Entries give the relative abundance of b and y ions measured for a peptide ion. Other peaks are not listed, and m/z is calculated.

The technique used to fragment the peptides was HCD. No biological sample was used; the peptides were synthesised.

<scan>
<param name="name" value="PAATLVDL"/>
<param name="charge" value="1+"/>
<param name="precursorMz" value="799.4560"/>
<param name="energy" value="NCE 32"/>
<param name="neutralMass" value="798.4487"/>
<peak_mz>132.1019 169.0972 240.1343 247.1288 341.1819 346.1973 454.2660 553.3344 560.3290 668.3614</peak_mz>
<RelativeIntensity>2 38 89 5 100 6 97 33 2 29</RelativeIntensity>
<assignment>"y1" "b2" "b3" "y2" "b4" "y3" "b5" "b6" "y5" "b7"</assignment>
</scan>

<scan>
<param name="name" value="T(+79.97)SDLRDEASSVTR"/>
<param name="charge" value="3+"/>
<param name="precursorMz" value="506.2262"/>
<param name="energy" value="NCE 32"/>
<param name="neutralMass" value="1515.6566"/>
<peak_mz>175.1190 231.6372 275.1532 276.1666 375.2350 462.2671 510.7571 549.2991 567.2991 620.3362 624.8126 668.3286 749.3788 864.4058</peak_mz>
<RelativeIntensity>8 1 1 9 12 22 8 30 69 10 38 100 4 4</RelativeIntensity>
<assignment>"y1" "y4 2+" "y5 2+" "y2" "y3" "y4" "y9 2+" "y5" "y10 2+" "y6" "y11 2+" "y12 2+" "y7" "y8"</assignment>
</scan>

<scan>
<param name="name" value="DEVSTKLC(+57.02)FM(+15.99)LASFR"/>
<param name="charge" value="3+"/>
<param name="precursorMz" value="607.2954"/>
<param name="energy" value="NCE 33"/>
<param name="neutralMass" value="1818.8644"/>
<peak_mz>175.1190 245.0768 322.1874 344.1452 409.2194 480.2565 593.3406 644.8307 695.3545 738.8705 740.3760 788.4047 887.4444 933.4346 1047.4750 1160.5591 1288.6541</peak_mz>
<RelativeIntensity>8 100 4 7 16 31 28 16 13 37 11 18 14 2 30 18 2</RelativeIntensity>
<assignment>"y1" "b2" "y2" "b3" "y3" "y4" "y5" "y10 2+" "y11 2+" "y12 2+" "y6" "y13 2+" "y7" "b8" "y8" "y9" "y10"</assignment>
</scan>